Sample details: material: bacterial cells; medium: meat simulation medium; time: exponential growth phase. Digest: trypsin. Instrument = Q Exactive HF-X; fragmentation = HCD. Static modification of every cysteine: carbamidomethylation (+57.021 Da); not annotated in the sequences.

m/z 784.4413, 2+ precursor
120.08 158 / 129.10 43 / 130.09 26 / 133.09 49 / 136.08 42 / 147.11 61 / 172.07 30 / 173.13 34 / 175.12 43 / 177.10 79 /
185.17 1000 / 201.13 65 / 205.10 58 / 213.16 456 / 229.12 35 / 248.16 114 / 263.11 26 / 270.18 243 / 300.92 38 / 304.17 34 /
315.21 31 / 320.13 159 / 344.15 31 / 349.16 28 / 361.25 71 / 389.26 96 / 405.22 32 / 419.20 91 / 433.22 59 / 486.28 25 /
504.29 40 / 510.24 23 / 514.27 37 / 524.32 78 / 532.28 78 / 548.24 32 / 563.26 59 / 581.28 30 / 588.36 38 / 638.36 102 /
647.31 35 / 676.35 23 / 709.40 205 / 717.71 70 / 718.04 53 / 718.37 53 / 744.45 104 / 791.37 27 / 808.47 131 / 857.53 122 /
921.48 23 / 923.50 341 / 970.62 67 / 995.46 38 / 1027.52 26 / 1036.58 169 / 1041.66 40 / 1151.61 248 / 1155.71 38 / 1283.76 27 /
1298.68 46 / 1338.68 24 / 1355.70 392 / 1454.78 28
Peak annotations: y1 +K at 147.11 | y2 +T at 248.16 | y3 +I at 361.25 | y4 +Y at 524.32 | y5 +N at 638.36 | y6 +A at 709.40 | y7 +V at 808.47 | y8 +D at 923.50 | y9 +I at 1036.58 | y10 +D at 1151.61 | y11 +F at 1298.68 | y12 +G at 1355.70 | y13 +V at 1454.78 | b2 +IV at 213.16 | b3 +G at 270.18 | b5 +FD at 532.28 | y1-H2O at 129.10 | y1-NH3 at 130.09 | y12-NH3 at 1338.68 | b5-H2O at 514.27 | b10-NH3 at 1027.52 | a2 at 185.17 | a5 at 504.29 | internal GF-CO at 177.10 | internal DI-CO at 201.13 | internal GF at 205.10 | internal DI at 229.12 | internal FD at 263.11 | internal VGF at 304.17 | internal GFD at 320.13 | internal DID at 344.15 | internal ANY at 349.16 | internal VGFD at 419.20 | internal GFDI at 433.22 | imm F at 120.08 | imm Y at 136.08
What it could be:
- IVGFDIDVANYITK [0.90]
Mods: none
Elemental formula: C73H114N16O22
Matched intensity: 79%
Bonds covered: 13 of 13
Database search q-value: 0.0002
Probable co-eluting peptide: GNLGANAILGVSIAAAR (2+, m/z 784.46): b2 at 172.07 | y1 at 175.12 | y6 at 588.36 | y8 at 744.45 | y9 at 857.53 | y10 at 970.62 | y11 at 1041.66 | y14 at 1283.76